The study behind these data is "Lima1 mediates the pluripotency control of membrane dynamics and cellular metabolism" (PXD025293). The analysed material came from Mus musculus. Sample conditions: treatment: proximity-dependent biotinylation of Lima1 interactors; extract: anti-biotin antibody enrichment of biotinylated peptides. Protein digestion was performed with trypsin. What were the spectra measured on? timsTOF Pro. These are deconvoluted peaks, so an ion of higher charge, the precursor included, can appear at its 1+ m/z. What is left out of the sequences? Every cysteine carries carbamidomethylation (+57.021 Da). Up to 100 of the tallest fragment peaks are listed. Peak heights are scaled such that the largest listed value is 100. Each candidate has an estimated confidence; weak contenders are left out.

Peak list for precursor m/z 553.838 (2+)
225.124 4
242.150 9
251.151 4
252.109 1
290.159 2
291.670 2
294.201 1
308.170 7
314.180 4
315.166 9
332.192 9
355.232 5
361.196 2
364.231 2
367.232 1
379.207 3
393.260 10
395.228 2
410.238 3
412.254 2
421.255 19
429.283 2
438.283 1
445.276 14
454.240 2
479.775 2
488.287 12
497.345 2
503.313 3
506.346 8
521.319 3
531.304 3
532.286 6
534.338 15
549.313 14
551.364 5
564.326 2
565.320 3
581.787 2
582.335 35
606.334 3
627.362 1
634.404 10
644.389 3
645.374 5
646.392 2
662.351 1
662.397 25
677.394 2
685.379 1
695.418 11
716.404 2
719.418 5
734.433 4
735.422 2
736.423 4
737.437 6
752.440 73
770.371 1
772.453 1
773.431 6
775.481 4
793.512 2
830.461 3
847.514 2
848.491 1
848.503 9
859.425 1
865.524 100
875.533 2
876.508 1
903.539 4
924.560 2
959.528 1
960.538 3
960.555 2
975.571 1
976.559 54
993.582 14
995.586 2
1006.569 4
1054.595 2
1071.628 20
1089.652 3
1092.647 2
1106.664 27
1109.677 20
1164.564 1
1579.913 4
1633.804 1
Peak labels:
m/z 332.19: y3 +QGK
m/z 445.28: y4 +L
m/z 582.34: y5 +H
m/z 291.67: y5^2
m/z 695.42: y6 +L
m/z 752.44: y7 +G
m/z 865.52: y8 +L
m/z 993.58: y9 +Q
m/z 242.15: b2 +LQ
m/z 355.23: b3 +L
m/z 412.25: b4 +G
m/z 662.40: b6 +LH
m/z 775.48: b7 +L
m/z 903.54: b8 +Q
m/z 960.56: b9 +G
m/z 314.18: y3-H2O
m/z 315.17: y3-NH3
m/z 848.50: y8-NH3
m/z 976.56: y9-NH3
m/z 225.12: b2-NH3
m/z 395.23: b4-NH3
m/z 644.39: b6-H2O
m/z 645.37: b6-NH3
m/z 634.40: a6
m/z 1106.66: p
m/z 251.15: internal LH
m/z 308.17: internal GLH
m/z 364.23: internal LHL
m/z 379.21: internal HLQ
m/z 421.26: internal LGLH
Sequence: LQLGLHLQGK (confidence 99%)
Mods: none | Monoisotopic mass: 1105.6608 Da | Share of listed intensity explained: 68% | Backbone bonds with an ion: 9 of 9 | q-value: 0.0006 | Protein match: WD repeat-containing protein 18 (Wdr18, Q4VBE8) | Residues: 359-368 | Species: Mus musculus | Neutral mass: 1105.661 Da